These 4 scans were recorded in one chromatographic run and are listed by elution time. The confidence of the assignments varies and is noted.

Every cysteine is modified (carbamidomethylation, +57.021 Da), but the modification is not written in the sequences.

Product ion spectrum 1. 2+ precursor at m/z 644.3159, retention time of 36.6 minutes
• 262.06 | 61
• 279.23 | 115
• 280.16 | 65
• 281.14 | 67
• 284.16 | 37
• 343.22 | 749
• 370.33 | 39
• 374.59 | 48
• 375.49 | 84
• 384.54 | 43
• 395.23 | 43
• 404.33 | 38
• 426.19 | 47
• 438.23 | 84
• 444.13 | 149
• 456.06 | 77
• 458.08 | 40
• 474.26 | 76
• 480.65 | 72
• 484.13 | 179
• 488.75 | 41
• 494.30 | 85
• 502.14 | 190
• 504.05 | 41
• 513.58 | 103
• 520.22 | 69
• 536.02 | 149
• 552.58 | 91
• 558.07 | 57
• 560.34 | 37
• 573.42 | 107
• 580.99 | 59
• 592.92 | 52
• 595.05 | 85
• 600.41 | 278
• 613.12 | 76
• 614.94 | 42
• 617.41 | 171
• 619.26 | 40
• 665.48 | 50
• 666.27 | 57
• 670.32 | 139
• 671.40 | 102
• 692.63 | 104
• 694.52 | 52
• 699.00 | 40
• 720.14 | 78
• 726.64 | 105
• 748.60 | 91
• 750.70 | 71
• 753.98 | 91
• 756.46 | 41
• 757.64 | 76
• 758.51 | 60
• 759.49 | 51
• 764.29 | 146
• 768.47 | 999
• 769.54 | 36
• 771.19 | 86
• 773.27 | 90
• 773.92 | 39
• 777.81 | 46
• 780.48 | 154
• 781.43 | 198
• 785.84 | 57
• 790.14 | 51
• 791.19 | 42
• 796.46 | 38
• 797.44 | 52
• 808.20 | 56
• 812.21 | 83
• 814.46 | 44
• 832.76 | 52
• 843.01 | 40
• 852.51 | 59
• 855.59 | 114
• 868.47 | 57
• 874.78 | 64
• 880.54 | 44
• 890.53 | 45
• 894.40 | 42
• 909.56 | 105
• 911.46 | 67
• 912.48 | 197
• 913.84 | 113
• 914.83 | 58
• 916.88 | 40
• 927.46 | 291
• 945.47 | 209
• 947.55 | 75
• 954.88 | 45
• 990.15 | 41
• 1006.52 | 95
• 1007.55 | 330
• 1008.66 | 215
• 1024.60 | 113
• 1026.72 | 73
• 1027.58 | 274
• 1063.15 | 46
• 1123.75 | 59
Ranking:
* EMS(+27.99)GSPASGIPVK - 60%
* (+27.99)-EMSGSPASGIPVK - 25%
These differ only in where the modification sits.
Ions assigned, assuming the first: y3 (343.22), y6 (600.41), y7 (671.40), y8 (768.47), y9 (855.59), y10 (912.48), y11 (1027.58), b5 (520.22), b10 (945.47), b5-H2O (502.14), b7-H2O (670.32), b10-H2O (927.46), y8 isotope (769.54)

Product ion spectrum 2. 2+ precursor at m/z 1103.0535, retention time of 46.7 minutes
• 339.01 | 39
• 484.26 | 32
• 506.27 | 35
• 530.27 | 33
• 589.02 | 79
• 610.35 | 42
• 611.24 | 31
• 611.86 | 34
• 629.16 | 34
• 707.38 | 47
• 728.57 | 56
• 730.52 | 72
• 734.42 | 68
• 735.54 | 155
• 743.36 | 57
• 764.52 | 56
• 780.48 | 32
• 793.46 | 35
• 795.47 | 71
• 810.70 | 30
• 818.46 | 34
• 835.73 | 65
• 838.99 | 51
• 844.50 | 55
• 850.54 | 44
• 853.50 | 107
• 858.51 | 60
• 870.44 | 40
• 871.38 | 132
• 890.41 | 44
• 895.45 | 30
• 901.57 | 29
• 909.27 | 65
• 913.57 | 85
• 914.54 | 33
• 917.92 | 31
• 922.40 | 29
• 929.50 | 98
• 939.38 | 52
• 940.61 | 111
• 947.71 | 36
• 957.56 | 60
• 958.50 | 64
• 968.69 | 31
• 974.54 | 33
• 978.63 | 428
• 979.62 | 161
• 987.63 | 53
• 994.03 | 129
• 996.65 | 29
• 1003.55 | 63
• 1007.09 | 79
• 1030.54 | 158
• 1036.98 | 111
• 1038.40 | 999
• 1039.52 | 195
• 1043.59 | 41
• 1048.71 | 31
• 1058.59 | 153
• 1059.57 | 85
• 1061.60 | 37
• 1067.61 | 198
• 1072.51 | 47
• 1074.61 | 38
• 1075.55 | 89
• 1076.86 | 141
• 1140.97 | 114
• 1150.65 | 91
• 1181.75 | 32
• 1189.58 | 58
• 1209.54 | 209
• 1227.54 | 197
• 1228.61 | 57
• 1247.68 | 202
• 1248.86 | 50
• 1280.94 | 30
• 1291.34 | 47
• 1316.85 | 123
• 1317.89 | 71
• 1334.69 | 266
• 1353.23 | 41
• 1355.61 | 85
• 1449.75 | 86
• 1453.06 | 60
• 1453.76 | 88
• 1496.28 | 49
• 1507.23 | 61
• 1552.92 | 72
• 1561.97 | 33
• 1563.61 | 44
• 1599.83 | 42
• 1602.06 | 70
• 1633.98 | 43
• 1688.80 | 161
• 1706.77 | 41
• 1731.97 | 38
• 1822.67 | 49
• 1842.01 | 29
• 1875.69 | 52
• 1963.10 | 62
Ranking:
* ELKEQQDSPGN(+0.98)KDFLQSLK - 98%
Modifications: deamidation on N11; Stretches of unproven order: E1-L2, E4-Q6, G10-N11, F14-K19
Ions assigned: y6 (735.54), y7 (850.54), y8 (978.63), y10 (1150.65), y11 (1247.68), y12 (1334.69), y13 (1449.75), y16++ (917.92), y17 (1963.10), b7 (871.38), b8 (958.50), b11 (1227.54), b12 (1355.61), y9-H2O (1075.55), y15-NH3 (1688.80), b5-H2O (610.35), b11-H2O (1209.54), b13-NH3 (1453.76), b14-H2O (1599.83), b7-H2O or y15++ (853.50), y18++ or b9-NH3 (1038.40), y8 isotope (979.62), b11 isotope (1228.61), y11 isotope (1248.86)

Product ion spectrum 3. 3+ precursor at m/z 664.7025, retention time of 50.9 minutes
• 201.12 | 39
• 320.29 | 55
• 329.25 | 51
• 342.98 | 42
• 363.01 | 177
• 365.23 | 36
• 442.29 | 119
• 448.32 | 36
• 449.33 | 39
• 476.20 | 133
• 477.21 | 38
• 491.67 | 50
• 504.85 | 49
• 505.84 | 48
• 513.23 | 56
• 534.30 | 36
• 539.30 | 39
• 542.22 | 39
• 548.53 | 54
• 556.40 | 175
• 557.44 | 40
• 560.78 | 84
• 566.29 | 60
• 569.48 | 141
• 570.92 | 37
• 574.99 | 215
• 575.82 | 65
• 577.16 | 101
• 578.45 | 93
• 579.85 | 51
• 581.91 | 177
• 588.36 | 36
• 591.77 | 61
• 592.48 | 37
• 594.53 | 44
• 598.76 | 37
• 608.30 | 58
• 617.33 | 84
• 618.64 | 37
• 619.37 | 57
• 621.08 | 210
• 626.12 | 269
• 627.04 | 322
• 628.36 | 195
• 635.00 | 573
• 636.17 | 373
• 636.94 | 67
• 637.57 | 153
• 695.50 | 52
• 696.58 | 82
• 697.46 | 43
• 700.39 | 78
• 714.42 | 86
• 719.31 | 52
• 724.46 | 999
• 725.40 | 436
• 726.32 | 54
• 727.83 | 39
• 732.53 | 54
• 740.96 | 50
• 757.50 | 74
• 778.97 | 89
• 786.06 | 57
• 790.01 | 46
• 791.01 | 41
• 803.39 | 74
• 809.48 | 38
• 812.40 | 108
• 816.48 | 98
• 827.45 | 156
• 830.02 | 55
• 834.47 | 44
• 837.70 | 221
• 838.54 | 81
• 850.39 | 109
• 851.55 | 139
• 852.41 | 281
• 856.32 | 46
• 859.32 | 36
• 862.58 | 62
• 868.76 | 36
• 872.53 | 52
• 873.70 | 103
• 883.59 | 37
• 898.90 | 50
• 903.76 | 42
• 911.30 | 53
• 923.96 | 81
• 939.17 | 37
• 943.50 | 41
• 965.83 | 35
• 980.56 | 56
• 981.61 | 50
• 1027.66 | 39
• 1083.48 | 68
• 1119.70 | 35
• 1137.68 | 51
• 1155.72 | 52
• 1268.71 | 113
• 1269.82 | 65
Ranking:
* ANAGKPK(+27.99)DPTFIPAPIQAK - 65%
* (+27.99)-ANAGKPKDPTFIPAPIQAK - 15%
* ANAGKPKDPT(+27.99)FIPAPIQAK - 5%
These differ only in where the modification sits.
Ions assigned, assuming the first: y5 (556.40), y7 (724.46), y7++ (363.01), y8 (837.70), b5 (442.29), b6 (539.30), b7 (695.50), b10++ (504.85), b11 (1155.72), b11++ (578.45), b12 (1268.71), b12++ (635.00), b18++ (923.96), y2-NH3 (201.12), y3-NH3 (329.25), b11-H2O++ (569.48), y5 isotope (557.44), y7 isotope (725.40), y8 isotope (838.54), b12 isotope (1269.82)

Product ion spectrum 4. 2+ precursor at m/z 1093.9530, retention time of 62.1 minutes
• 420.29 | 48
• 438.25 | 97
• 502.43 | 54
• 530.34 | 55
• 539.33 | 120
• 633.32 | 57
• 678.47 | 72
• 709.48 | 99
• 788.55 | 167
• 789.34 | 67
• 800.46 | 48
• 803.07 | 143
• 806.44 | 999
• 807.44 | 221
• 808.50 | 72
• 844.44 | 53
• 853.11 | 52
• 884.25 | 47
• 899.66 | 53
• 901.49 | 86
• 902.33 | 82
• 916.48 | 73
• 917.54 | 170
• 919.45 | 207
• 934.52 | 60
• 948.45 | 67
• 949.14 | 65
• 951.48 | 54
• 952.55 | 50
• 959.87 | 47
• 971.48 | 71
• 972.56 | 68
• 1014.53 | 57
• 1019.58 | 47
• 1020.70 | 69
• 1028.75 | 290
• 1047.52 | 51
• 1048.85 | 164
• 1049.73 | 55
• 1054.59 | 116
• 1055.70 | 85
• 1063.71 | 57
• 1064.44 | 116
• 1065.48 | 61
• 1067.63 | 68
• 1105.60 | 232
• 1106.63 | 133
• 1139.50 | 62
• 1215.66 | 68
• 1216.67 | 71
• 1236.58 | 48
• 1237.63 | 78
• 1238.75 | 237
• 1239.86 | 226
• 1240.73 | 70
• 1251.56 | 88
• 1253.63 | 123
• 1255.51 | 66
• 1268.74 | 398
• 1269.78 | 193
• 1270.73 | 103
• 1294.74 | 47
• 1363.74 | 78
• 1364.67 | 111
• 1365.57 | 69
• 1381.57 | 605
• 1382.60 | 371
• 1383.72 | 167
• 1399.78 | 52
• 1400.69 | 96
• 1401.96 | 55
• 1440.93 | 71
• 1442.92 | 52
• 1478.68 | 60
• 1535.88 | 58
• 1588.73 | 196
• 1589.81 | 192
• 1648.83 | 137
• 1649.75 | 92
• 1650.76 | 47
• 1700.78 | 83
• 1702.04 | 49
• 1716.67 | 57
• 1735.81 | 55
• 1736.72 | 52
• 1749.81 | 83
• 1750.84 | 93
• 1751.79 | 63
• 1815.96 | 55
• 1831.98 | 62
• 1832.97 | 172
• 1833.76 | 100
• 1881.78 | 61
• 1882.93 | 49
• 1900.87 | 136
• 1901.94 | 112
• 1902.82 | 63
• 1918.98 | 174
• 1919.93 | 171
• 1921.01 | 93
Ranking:
* MHSMN(-17.03)GFMYGNQPGLTMCK - 70%
Ions assigned: y3 (438.25), y4 (539.33), y6 (709.48), y7 (806.44), y8 (934.52), y10 (1105.60), y11 (1268.74), y12 (1399.78), y15 (1700.78), y16 (1831.98), y17 (1918.98), y18++ (1028.75), b8 (919.45), b10 (1139.50), b11 (1253.63), b12 (1381.57), b13 (1478.68), b14 (1535.88), b15 (1648.83), b16 (1749.81), y3-H2O (420.29), y8-NH3 (917.54), y17-H2O (1900.87), b8-H2O (901.49), b9-H2O (1064.44), b11-NH3 (1236.58), b12-H2O (1363.74), b12-NH3 (1364.67), a9 (1054.59), y7-H2O or b7 (788.55), y7 isotope (807.44), y10 isotope (1106.63), y11 isotope (1269.78), b12-NH3 isotope (1365.57), b12 isotope (1382.60), b15 isotope (1649.75), b16 isotope (1750.84), y17 isotope (1919.93)

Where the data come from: Source species: Homo sapiens. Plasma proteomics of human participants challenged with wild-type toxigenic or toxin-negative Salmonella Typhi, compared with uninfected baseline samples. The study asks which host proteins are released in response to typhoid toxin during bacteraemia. Experimental condition: material: blood plasma, immunodepleted of 14 abundant proteins. The proteins were cleaved with trypsin. Spectra from LTQ Orbitrap Elite, fragmentation method CID. Fragment masses are of low resolution, good to about 0.5 m/z.